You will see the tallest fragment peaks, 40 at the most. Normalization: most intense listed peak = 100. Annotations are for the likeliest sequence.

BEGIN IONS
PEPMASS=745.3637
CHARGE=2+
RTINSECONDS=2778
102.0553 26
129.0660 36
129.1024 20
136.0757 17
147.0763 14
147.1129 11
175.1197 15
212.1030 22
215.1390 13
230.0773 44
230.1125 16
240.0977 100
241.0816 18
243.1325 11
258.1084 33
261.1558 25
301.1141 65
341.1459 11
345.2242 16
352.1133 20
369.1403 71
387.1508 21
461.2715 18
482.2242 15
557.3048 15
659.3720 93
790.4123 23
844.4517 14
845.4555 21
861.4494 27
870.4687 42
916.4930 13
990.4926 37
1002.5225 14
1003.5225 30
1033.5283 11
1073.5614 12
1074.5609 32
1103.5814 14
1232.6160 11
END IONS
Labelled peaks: y1 at 147.1129, y2 at 261.1558, y4 at 461.2715, y6 at 659.3720, y7 at 790.4123, y8 at 861.4494, y9 at 990.4926, y10 at 1103.5814, y11 at 1232.6160, b2 at 258.1084, b3 at 387.1508, y1-H2O at 129.1024, b2-H2O at 240.0977, b2-NH3 at 241.0816, b3-H2O at 369.1403, b4-H2O at 482.2242, a1 at 102.0553, a2 at 230.1125, int. EI-CO at 215.1390, int. EI at 243.1325
Likeliest peptide: EQEIEAMPTSLNK (99%)
PTMs: none
Theoretical neutral mass: 1488.7130 Da
Mass error: -0.1 ppm
Species: Drosophila melanogaster
Order not fixed by the main ion series: E1-Q2, P8-T9, S10-L11

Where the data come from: The sample comes from Drosophila melanogaster. Proteolytic enzyme: trypsin. Instrument: Q Exactive (fragmentation by HCD).